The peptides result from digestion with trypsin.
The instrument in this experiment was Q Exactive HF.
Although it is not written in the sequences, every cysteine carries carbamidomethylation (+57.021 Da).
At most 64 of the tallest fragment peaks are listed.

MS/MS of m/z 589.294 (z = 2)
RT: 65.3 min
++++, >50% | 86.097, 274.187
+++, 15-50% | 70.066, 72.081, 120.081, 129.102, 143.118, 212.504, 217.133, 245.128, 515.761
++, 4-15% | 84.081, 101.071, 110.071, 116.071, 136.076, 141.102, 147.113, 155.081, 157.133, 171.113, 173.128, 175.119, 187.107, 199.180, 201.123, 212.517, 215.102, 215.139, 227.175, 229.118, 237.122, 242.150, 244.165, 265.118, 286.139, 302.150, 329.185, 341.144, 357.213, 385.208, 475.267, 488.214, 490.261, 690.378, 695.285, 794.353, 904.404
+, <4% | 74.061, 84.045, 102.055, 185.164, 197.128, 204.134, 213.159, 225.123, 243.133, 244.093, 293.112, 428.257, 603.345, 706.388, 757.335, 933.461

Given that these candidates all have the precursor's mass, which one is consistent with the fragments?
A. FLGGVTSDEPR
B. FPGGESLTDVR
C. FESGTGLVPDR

B, namely FPGGESLTDVR. The counts of b and y ions that match are 2 for A, 11 for B and 2 for C.

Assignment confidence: confident
Ions assigned:
y1 +R 175.119
y2 +V 274.187
y4 +TD 490.261
y5 +L 603.345
y6 +S 690.378
y9 +GGE 933.461
y10^2+ +P 515.761
b2 +FP 245.128
b3 +G 302.150
b5 +GE 488.214
b9 904.404
a2 217.133
internal-PG 155.081
internal-SL-CO 173.128
internal-DV-CO 187.107
internal-LT-H2O 197.128
internal-SL 201.123
internal-DV 215.102
internal-LT 215.139
internal-GGE 244.093
internal-PGGE 341.144
immonium P 70.066
immonium V 72.081
immonium T 74.061
immonium E-H2O 84.045
immonium L/I 86.097
immonium E 102.055
immonium F 120.081